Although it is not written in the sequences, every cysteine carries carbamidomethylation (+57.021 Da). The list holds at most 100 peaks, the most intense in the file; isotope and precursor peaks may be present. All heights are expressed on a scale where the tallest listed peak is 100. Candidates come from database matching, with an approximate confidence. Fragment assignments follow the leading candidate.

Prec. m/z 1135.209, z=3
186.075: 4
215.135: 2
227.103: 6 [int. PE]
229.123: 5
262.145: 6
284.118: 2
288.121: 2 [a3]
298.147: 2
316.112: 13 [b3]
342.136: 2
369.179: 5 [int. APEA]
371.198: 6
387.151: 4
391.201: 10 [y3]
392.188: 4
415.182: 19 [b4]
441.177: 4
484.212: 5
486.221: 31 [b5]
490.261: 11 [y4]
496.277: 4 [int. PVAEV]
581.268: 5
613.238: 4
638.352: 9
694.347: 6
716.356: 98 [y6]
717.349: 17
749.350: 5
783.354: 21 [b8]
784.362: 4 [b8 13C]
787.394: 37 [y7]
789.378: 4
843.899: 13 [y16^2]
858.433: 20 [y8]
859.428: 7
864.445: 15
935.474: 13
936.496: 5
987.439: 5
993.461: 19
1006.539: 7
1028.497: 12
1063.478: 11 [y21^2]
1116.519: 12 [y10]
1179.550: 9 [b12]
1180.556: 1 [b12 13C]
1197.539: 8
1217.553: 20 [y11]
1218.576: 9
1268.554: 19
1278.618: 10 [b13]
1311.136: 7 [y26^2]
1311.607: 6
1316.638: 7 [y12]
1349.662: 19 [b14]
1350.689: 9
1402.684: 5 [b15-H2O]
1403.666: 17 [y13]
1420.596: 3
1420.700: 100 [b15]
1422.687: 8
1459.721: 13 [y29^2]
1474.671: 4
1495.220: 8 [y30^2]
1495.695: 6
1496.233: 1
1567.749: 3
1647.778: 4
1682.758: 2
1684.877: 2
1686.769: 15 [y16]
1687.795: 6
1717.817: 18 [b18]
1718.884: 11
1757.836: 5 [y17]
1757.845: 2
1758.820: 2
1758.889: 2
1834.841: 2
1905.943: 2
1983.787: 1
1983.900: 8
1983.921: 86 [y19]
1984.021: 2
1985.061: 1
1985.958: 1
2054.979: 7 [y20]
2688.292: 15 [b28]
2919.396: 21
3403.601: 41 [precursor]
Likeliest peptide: DAEVAPEAPVAEVAAPEAPDASVTEEAAPEVESR - 99%
Chemical formula: C144H227N37O58
Calculated monoisotopic mass: 3402.5951 Da
Matched intensity: 69%
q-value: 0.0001
Observed mass: 3402.605 Da

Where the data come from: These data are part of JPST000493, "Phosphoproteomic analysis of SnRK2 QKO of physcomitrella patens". Experimental condition: organism: Physcomitrella patens. Protein digestion was performed with trypsin. Spectrometer: TripleTOF 5600.